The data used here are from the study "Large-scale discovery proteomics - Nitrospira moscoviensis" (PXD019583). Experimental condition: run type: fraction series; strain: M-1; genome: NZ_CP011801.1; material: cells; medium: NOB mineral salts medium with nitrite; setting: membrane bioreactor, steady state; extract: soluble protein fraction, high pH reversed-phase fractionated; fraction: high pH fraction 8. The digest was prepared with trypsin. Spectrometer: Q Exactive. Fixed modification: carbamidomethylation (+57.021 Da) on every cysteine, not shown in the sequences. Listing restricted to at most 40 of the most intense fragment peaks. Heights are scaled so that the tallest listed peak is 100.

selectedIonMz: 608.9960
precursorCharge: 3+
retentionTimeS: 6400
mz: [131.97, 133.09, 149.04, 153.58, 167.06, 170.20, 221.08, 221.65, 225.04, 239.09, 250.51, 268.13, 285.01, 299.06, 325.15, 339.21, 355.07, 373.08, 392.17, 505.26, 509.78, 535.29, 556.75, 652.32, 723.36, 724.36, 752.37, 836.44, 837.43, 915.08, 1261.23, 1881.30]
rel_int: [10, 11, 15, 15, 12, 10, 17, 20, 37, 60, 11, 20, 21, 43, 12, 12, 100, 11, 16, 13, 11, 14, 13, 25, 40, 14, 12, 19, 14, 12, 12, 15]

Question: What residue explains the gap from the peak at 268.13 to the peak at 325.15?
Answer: The separation is 57.02, consistent with glycine (G) at residue mass 57.02.

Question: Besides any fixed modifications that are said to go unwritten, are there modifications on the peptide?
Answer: Modified: yes (cyclisation to pyroglutamate on the N-terminus).

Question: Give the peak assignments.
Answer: 392.17 -> y3 +CGR, 505.26 -> y4 +L, 652.32 -> y5 +F, 723.36 -> y6 +A, 836.44 -> y7 +L, 268.13 -> b3 +(pyro)-QGV, 325.15 -> b4 +G, 535.29 -> b6 +PL, 339.21 -> internal PLQ

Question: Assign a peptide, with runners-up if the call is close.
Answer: (pyro)-QGVGPLQVQVLAFLCGR
Match probability: 99%